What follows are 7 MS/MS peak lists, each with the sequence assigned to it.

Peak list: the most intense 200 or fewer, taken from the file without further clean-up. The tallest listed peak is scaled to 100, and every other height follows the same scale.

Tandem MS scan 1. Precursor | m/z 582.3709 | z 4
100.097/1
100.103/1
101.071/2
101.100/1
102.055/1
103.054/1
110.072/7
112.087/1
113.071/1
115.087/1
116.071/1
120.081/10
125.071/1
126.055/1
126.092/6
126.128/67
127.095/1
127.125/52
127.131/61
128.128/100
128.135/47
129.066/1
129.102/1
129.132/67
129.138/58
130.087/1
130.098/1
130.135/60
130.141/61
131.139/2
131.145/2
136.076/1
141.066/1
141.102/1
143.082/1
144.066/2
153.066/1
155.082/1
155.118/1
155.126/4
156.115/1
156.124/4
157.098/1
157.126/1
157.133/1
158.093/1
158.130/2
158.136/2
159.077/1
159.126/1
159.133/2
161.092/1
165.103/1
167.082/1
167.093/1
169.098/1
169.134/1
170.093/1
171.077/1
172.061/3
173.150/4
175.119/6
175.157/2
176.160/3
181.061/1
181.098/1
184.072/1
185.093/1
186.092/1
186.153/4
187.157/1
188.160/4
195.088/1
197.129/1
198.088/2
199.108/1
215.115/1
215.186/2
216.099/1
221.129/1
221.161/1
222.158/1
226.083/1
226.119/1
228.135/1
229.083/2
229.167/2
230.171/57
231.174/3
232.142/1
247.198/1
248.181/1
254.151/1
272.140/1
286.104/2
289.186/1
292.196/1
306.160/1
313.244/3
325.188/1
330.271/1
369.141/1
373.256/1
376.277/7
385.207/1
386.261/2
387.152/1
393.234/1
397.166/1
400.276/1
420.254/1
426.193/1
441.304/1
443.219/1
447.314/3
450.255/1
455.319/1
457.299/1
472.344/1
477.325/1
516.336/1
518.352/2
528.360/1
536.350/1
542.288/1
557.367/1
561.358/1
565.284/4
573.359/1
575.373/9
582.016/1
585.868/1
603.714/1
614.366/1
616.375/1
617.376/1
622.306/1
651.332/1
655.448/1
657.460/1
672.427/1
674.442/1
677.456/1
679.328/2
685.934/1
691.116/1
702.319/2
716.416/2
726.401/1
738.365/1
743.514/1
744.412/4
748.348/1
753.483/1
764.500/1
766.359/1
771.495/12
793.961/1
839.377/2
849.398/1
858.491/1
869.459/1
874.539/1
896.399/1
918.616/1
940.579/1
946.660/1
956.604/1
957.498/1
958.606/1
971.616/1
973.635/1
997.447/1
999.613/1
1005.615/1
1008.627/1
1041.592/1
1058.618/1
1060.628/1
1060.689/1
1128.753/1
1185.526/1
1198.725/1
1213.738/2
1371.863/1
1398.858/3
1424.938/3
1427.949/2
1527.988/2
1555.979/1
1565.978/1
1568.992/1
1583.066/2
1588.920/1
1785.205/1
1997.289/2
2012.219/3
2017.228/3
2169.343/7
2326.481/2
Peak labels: tag reporter = 128.128 | tag reporter = 126.128 | tag reporter = 129.132 | tag reporter = 127.131 | tag reporter = 130.141 | tag reporter = 130.135 | tag reporter = 129.138 | whole tag = 230.171 | tag reporter = 127.125 | tag reporter = 128.135 | y6 = 771.495 | y4 = 575.373 | y1 = 376.277 | b5 = 744.412 | y2 = 447.314 | whole tag isotope = 231.174 | tag reporter = 131.139 | prec = 2326.481 | a5 = 716.416 | y9 = 1583.066 | tag reporter = 131.145 | a8 = 1527.988 | y3 = 518.352 | y9³⁺ = 528.360 | y5 = 674.442 | b7 = 1198.725 | y7 = 1128.753 | b5-H2O = 726.401 | b8 = 1555.979 | y8²⁺ = 743.514 | b11³⁺ = 603.714 | b12²⁺ = 940.579
Top hit: [TMT6plex]-AGGTK[Succinyl]PK[TMT6plex]K[TMT6plex]PVGAAK[TMT6plex] (0.85); else something else (0.15)
Bond coverage: 9 of 13
Taxon: Homo sapiens

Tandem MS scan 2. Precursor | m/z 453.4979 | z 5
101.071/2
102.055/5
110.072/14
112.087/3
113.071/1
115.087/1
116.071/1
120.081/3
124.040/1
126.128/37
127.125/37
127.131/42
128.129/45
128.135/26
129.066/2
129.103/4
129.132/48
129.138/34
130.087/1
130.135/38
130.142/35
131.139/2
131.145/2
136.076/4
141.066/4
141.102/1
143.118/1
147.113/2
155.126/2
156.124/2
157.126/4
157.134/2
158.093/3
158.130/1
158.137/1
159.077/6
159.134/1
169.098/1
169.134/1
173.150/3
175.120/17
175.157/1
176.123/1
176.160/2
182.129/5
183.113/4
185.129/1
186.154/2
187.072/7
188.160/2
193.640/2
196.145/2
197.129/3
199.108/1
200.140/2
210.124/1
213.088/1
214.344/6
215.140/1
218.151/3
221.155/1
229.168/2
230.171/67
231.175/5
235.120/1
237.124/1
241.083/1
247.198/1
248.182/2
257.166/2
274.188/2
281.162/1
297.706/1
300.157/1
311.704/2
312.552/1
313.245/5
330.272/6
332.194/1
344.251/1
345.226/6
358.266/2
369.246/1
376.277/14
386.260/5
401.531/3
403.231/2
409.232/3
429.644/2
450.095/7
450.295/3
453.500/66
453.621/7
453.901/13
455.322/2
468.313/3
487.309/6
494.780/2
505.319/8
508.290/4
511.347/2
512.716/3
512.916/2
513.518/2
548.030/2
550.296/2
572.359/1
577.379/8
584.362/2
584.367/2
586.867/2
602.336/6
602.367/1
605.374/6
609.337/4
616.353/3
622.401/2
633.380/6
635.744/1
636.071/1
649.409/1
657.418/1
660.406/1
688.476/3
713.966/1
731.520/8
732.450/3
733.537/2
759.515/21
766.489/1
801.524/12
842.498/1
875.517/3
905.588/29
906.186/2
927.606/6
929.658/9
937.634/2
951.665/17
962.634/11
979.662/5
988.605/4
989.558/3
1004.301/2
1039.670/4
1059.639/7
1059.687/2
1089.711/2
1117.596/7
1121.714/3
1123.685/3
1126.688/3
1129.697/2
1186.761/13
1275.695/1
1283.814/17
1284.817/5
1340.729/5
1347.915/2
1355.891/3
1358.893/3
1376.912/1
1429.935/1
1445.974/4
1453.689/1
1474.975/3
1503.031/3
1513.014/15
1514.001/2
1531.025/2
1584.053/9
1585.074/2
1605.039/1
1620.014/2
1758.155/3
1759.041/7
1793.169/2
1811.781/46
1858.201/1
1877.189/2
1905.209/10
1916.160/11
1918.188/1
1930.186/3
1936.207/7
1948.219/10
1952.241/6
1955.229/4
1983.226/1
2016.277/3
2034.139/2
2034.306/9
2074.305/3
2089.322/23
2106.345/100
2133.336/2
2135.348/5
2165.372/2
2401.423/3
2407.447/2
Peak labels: whole tag = 230.171 | tag reporter = 129.132 | tag reporter = 128.129 | tag reporter = 127.131 | tag reporter = 130.135 | tag reporter = 126.128 | tag reporter = 127.125 | tag reporter = 130.142 | tag reporter = 129.138 | tag reporter = 128.135 | a4 = 951.665 | y7 = 1283.814 | b7-H2O = 1513.014 | y1 = 376.277 | immonium H = 110.072 | y6 = 1186.761 | b4-NH3 = 962.634 | y2 = 505.319 | y2-H2O = 487.309 | y3 = 633.380 | b3-NH3 = 605.374 | whole tag isotope = 231.175 | b4 = 979.662 | y7 isotope = 1284.817 | immonium E = 102.055 | a7 = 1503.031 | y4 = 732.450 | y3-NH3 = 616.353 | b9 = 1758.155 | b2-NH3 = 468.313 | immonium R-NH3 = 112.087 | y1-H2O = 358.266 | b7 = 1531.025 | immonium Q = 101.071 | y10 = 1877.189 | tag reporter = 131.139 | b3²⁺ = 311.704 | tag reporter = 131.145 | y5 = 1089.711 | b1²⁺ = 193.640 | b5-NH3 = 1059.687 | b3 = 622.401
Top hit: [TMT6plex]-RVHK[TMT6plex]PPK[TMT6plex]VQEK[TMT6plex] at M+1 (0.99)
Bond coverage: 9 of 10
Taxon: Homo sapiens

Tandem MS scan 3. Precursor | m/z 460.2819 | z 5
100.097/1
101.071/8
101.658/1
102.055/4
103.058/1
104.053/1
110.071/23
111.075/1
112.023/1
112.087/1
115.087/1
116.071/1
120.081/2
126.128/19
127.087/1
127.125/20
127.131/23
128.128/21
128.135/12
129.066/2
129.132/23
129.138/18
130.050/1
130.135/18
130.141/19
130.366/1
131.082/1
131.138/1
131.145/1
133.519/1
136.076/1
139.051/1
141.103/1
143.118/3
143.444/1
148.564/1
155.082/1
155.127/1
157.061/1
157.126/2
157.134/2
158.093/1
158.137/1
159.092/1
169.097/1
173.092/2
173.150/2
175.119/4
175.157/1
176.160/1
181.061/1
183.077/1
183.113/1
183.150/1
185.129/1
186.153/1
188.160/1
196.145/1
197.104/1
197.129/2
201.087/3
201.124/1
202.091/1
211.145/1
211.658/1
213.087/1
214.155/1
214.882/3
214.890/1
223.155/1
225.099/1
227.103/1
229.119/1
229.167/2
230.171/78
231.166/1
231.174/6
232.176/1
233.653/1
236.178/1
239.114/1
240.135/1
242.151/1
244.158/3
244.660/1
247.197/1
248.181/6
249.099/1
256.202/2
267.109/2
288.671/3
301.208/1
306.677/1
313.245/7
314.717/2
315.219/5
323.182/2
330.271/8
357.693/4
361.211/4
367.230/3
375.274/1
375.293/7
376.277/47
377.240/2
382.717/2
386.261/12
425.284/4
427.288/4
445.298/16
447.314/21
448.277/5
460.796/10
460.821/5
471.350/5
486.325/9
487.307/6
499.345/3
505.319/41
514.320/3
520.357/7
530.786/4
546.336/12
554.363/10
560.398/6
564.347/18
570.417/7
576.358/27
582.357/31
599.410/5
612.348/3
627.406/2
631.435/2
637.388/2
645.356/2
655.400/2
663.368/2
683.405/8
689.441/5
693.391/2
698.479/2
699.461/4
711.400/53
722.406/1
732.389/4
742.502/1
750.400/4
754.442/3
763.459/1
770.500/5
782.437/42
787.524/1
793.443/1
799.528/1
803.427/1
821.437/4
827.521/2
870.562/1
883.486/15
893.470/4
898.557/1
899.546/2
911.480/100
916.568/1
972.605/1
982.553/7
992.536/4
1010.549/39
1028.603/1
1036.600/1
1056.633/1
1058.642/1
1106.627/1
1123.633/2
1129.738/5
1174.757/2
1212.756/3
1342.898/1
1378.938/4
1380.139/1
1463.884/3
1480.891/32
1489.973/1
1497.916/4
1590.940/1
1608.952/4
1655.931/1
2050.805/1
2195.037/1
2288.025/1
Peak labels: b6 = 911.480 | whole tag = 230.171 | b4 = 711.400 | y1 = 376.277 | b5 = 782.437 | y2 = 505.319 | b7 = 1010.549 | b9 = 1480.891 | b3 = 582.357 | y3 = 576.358 | immonium H = 110.071 | tag reporter = 127.131 | tag reporter = 129.132 | tag reporter = 128.128 | tag reporter = 127.125 | tag reporter = 130.141 | tag reporter = 126.128 | tag reporter = 129.138 | b3-H2O = 564.347 | tag reporter = 130.135 | b2 = 445.298 | a6 = 883.486 | tag reporter = 128.135 | a3 = 554.363 | internal K[TMT6plex]Q = 486.325 | immonium Q = 101.071 | a4 = 683.405 | a1 = 330.271 | a7 = 982.553 | internal VLK[TMT6plex] = 570.417 | whole tag isotope = 231.174 | y2-H2O = 487.307 | internal LK[TMT6plex] = 471.350 | internal LK[TMT6plex]Q = 599.410 | y4 = 689.441 | b6-H2O = 893.470 | immonium E = 102.055 | b7-H2O = 992.536 | b2-H2O = 427.288 | b10 = 1608.952 | internal EVLK[TMT6plex] = 699.461 | y2-H2O²⁺ = 244.158 | internal EA = 201.087 | a5 = 754.442 | b4-H2O = 693.391 | y6 = 1174.757 | b8 = 1123.633 | internal VLK[TMT6plex]Q = 698.479 | internal EA-CO = 173.092 | internal LA-CO = 157.134 | internal HE = 267.109 | b5-H2O²⁺ = 382.717 | internal EA-H2O = 183.077 | b10-H2O = 1590.940 | internal LA = 185.129 | y2-H2O²⁺ isotope = 244.660 | tag reporter = 131.138 | immonium H isotope = 111.075 | internal HE-CO = 239.114 | internal EV = 229.119 | internal HE-H2O = 249.099 | internal SH = 225.099 | internal EV-CO = 201.124 | b2²⁺ = 223.155 | internal QL-CO = 214.155 | tag reporter = 131.145 | internal LA-CO isotope = 158.137 | internal SH-CO = 197.104 | internal QL = 242.151 | immonium E isotope = 103.058 | internal EA isotope = 202.091 | whole tag 2nd isotope = 232.176
Top hit: K[TMT6plex]SHEAEVLK[TMT6plex]QLAEK[TMT6plex] (0.95)
Bond coverage: 12 of 13
Taxon: Homo sapiens

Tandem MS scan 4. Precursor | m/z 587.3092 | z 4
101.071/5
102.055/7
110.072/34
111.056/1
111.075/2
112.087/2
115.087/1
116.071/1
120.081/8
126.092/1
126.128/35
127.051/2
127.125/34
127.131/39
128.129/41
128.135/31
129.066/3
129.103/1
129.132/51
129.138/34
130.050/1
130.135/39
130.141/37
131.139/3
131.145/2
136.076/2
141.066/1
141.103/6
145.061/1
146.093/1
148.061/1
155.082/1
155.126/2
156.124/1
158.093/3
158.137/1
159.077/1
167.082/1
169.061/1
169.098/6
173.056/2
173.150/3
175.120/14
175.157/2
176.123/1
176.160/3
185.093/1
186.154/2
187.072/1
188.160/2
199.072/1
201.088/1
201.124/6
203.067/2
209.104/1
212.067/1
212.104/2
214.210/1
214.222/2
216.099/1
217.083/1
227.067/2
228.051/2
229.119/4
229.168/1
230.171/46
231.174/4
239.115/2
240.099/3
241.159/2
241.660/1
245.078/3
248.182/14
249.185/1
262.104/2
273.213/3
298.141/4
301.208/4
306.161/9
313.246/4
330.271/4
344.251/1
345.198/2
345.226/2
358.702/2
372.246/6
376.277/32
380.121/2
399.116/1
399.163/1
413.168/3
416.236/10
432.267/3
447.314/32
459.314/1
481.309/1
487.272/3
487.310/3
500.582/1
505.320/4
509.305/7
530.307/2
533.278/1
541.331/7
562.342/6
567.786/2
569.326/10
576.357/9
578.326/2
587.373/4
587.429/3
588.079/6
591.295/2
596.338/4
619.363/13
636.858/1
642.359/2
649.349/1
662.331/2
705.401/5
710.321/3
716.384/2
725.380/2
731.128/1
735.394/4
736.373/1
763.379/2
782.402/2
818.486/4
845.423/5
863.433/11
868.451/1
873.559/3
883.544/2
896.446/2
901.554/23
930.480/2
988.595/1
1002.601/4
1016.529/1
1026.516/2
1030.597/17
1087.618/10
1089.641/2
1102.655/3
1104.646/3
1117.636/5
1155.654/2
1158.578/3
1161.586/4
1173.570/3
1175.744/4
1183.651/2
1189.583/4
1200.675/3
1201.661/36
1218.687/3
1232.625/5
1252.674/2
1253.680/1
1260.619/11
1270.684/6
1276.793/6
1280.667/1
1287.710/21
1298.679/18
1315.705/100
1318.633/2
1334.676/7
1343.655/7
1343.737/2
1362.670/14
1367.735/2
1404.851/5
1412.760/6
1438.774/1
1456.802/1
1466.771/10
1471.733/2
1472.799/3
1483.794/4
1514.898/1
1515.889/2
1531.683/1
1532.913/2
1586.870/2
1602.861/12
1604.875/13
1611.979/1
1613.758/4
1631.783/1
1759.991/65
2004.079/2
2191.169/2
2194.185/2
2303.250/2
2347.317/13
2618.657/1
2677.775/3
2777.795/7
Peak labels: b9 = 1315.705 | tag reporter = 129.132 | whole tag = 230.171 | tag reporter = 128.129 | tag reporter = 127.131 | tag reporter = 130.135 | tag reporter = 130.141 | b8 = 1201.661 | tag reporter = 126.128 | tag reporter = 129.138 | tag reporter = 127.125 | y2 = 447.314 | y1 = 376.277 | tag reporter = 128.135 | b5 = 901.554 | a9 = 1287.710 | b9-NH3 = 1298.679 | b6 = 1030.597 | y4 = 619.363 | y6 = 863.433 | b11-NH3 = 1466.771 | b2 = 416.236 | b7 = 1087.618 | immonium E = 102.055 | y3 = 562.342 | b10 = 1412.760 | y6-H2O = 845.423 | a6 = 1002.601 | whole tag isotope = 231.174 | b1 = 301.208 | b11 = 1483.794 | internal PAE = 298.141 | b3 = 487.272 | tag reporter = 131.139 | a5 = 873.559 | a1 = 273.213 | internal PAEN[Deamidated] = 413.168 | b8-H2O = 1183.651 | tag reporter = 131.145 | y14²⁺ = 930.480 | b5-H2O = 883.544 | y5-H2O = 716.384 | b9-H2O²⁺ = 649.349
Top hit: [TMT6plex]-ADAGK[TMT6plex]EGNNPAEN[Deamidated]GDAK[TMT6plex] (0.90)
Bond coverage: 14 of 16
Taxon: Homo sapiens

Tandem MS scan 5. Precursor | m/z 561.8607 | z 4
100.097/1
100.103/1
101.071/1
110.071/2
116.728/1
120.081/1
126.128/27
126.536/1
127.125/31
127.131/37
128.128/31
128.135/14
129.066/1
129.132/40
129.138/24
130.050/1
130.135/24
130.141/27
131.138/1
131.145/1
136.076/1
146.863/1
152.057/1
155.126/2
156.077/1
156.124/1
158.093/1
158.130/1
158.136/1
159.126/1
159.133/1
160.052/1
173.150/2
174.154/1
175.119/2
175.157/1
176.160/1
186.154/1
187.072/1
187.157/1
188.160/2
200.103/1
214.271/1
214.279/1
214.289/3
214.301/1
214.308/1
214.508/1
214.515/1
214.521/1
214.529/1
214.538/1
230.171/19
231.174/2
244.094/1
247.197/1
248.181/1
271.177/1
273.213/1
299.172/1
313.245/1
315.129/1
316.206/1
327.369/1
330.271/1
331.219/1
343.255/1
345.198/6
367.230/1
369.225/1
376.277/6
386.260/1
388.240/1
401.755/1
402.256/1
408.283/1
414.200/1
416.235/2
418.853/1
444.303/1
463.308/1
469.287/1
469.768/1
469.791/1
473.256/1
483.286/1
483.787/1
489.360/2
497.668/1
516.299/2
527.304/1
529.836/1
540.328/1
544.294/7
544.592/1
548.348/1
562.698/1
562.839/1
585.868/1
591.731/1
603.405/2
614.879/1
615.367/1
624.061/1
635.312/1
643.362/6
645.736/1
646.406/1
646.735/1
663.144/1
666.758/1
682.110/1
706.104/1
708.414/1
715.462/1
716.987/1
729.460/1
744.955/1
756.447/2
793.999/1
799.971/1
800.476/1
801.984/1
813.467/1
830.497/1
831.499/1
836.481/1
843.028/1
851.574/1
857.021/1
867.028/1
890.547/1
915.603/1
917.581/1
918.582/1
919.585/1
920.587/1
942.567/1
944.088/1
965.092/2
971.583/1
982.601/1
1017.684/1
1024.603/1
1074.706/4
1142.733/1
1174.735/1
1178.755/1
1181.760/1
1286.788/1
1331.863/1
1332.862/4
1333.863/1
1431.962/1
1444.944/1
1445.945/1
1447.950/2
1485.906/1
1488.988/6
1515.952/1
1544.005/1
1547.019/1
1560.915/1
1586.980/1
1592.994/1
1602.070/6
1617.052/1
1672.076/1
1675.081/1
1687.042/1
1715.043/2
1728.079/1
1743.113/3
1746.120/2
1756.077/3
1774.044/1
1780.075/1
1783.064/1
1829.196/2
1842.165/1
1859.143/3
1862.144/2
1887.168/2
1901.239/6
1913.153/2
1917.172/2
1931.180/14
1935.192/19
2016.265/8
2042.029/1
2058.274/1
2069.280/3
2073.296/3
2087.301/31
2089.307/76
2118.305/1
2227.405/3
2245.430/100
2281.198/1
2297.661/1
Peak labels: tag reporter = 129.132 | tag reporter = 127.131 | tag reporter = 127.125 | tag reporter = 128.128 | tag reporter = 130.141 | tag reporter = 126.128 | tag reporter = 129.138 | tag reporter = 130.135 | whole tag = 230.171 | tag reporter = 128.135 | b4 = 544.294 | y9 = 1602.070 | b1 = 345.198 | y1 = 376.277 | y8 = 1488.988 | b5 = 643.362 | y6 = 1074.706 | b12 = 1756.077 | y12 = 1829.196 | b6 = 756.447 | whole tag isotope = 231.174 | y2 = 489.360 | b2 = 416.235 | a4 = 516.299 | y3 = 603.405 | b3 = 473.256 | tag reporter = 131.145 | tag reporter = 131.138 | y5 = 1017.684 | a5 = 615.367 | a2 = 388.240 | b8²⁺ = 585.868 | a12 = 1728.079 | y7 = 1431.962 | b7 = 813.467
Top hit: [TMT6plex]-N[Deamidated]AGAVIGK[TMT6plex]GGK[TMT6plex]NIK[TMT6plex] (0.90)
Bond coverage: 12 of 13
Taxon: Homo sapiens

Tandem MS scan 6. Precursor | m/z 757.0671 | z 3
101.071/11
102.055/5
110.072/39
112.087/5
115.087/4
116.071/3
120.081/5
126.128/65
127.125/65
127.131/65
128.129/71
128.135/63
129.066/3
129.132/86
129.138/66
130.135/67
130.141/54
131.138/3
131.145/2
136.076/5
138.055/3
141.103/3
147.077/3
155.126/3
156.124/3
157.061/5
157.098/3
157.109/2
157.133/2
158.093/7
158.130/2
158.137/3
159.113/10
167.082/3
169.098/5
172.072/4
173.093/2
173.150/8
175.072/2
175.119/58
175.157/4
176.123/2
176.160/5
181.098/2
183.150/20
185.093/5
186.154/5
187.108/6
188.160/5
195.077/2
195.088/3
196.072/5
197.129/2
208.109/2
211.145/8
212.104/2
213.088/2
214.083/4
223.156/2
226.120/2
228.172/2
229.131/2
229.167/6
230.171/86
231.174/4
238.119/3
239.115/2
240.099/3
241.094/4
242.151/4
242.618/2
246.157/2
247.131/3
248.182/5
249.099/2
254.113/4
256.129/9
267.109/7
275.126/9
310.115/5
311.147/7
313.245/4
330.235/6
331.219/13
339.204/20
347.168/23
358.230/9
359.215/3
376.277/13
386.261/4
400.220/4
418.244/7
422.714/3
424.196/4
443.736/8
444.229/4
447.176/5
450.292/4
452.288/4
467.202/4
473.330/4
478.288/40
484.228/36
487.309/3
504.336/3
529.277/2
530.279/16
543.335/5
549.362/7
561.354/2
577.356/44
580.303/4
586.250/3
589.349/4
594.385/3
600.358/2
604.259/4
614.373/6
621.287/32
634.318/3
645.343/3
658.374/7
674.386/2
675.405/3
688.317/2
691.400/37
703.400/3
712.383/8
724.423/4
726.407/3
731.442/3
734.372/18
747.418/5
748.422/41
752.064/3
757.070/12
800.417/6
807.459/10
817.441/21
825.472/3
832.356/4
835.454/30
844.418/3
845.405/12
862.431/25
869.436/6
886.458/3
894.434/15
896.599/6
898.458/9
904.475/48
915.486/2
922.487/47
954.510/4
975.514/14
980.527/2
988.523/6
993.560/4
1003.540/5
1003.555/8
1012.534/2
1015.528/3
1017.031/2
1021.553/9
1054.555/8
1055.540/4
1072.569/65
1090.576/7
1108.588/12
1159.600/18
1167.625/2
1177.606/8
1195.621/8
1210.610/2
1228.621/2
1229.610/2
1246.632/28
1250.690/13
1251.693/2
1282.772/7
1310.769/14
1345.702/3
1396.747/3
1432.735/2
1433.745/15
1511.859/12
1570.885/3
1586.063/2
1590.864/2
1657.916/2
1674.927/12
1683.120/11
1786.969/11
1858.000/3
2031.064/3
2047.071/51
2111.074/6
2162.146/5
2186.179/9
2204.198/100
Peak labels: tag reporter = 129.132 | whole tag = 230.171 | tag reporter = 128.129 | tag reporter = 130.135 | tag reporter = 129.138 | tag reporter = 127.125 | tag reporter = 126.128 | tag reporter = 127.131 | y9 = 1072.569 | tag reporter = 128.135 | y1 = 175.119 | tag reporter = 130.141 | b7-H2O = 904.475 | b7 = 922.487 | b3 = 577.356 | b5 = 748.422 | b2 = 478.288 | immonium H = 110.072 | b4 = 691.400 | y4 = 484.228 | y5 = 621.287 | b6 = 835.454 | y11 = 1246.632 | y7 = 862.431 | y3 = 347.168 | b6-H2O = 817.441 | internal PI-CO = 183.150 | internal PIQ = 339.204 | y6 = 734.372 | y10 = 1159.600 | y13 isotope = 1433.745 | y8 = 975.514 | b1 = 331.219 | y7-NH3 = 845.405 | b9 = 1108.588 | immonium Q = 101.071 | internal SV-CO = 159.113 | a6 = 807.459 | b8 = 1021.553 | internal HH = 275.126 | b10-H2O = 1177.606 | y9-H2O = 1054.555 | internal PI = 211.145 | b10 = 1195.621 | y1-NH3 = 158.093 | y5²⁺ = 311.147 | a3 = 549.362 | b9-H2O = 1090.576 | internal SV = 187.108 | immonium R-NH3 = 112.087 | immonium F = 120.081 | internal SS-H2O = 157.061 | internal HHGD = 447.176 | internal HGD = 310.115 | internal SV-H2O = 169.098 | internal SP = 185.093 | b8-H2O = 1003.540 | y4-NH3 = 467.202 | y5-NH3 = 604.259 | a8 = 993.560 | a2 = 450.292 | whole tag isotope = 231.174 | y9-NH3 = 1055.540 | internal PIQLH = 589.349 | internal IQ = 242.151 | internal PIQL = 452.288 | internal NG = 172.072 | y10²⁺ = 580.303 | internal SP-CO = 157.098 | y7-H2O²⁺ = 422.714 | internal HG = 195.088 | internal SP-H2O = 167.082 | tag reporter = 131.138 | y12 = 1345.702 | internal SS-CO = 147.077 | y7-H2O = 844.418 | internal PIQLHH = 726.407 | internal HH-CO = 247.131 | y13 = 1432.735 | y4²⁺ = 242.618 | y11-H2O = 1228.621 | b17-H2O²⁺ = 980.527 | a10 = 1167.625 | y1 isotope = 176.123 | internal SS = 175.072 | tag reporter = 131.145 | y1-H2O = 157.109
Top hit: [TMT6plex]-TFVNGSSVSSPIQLHHGDR at M+2 (0.99)
Bond coverage: 17 of 18
Taxon: Homo sapiens

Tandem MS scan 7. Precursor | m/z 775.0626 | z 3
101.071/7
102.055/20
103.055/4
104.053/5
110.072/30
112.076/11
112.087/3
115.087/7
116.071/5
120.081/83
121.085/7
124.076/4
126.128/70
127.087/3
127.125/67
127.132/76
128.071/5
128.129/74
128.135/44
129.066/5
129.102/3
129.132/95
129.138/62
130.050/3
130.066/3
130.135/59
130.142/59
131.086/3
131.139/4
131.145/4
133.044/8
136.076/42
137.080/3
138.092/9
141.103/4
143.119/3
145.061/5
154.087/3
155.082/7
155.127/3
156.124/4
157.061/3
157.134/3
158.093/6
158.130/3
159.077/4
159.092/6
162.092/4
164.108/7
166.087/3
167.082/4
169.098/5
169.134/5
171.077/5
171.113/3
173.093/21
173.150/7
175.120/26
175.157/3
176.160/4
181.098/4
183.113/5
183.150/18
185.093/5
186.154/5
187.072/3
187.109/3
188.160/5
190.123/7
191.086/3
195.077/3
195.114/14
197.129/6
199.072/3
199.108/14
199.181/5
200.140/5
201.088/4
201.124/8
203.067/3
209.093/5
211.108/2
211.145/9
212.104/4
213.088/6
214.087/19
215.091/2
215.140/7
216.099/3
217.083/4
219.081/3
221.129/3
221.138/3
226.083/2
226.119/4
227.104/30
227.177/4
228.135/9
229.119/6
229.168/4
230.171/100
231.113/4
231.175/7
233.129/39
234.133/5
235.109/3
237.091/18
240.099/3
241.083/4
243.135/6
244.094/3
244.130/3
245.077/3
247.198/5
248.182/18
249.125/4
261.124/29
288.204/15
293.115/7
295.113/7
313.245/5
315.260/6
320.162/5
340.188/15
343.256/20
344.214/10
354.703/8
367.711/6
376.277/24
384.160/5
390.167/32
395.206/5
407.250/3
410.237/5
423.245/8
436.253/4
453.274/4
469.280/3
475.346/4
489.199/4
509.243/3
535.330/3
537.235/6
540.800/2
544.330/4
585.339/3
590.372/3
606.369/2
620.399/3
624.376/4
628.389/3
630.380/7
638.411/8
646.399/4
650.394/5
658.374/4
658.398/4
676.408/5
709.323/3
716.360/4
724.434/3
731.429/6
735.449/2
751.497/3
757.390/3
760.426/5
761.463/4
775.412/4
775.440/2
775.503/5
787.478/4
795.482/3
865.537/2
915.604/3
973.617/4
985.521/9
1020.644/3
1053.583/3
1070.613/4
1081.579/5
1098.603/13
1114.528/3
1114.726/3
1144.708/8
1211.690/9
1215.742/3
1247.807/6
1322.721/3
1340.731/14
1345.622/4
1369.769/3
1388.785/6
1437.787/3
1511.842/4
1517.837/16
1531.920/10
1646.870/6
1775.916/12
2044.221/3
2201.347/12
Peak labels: whole tag = 230.171 | tag reporter = 129.132 | immonium F = 120.081 | tag reporter = 127.132 | tag reporter = 128.129 | tag reporter = 126.128 | tag reporter = 127.125 | tag reporter = 129.138 | tag reporter = 130.142 | tag reporter = 130.135 | tag reporter = 128.135 | immonium Y = 136.076 | y2-CH4SO = 173.093 | immonium E = 102.055 | y2 = 237.091 | b10 = 1340.731 | b8 = 1098.603 | b9 = 1211.690 | b7 = 985.521 | whole tag isotope = 231.175 | b4 = 630.380 | immonium F isotope = 121.085 | b8-NH3 = 1081.579 | immonium M = 104.053 | y3-CH4SO = 320.162 | y3 = 384.160 | a8 = 1070.613 | tag reporter = 131.139 | tag reporter = 131.145 | b2-NH3 = 199.072 | y2-H2O = 219.081 | b11 = 1437.787 | b10-H2O = 1322.721 | b2 = 216.099 | y6-CH4SO = 709.323 | immonium Y isotope = 137.080 | b8-H2O²⁺ = 540.800
Top hit: TNGK[TMT6plex]EPELLEPIPYEFM[Oxidation]A (0.90)
Bond coverage: 9 of 17
Taxon: Homo sapiens

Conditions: This sample is of Homo sapiens origin. For digestion, trypsin was used. For these measurements the instrument was Q Exactive HF-X. The peak lists were processed by MaxQuant, which moves fragments of known charge to their 1+ m/z.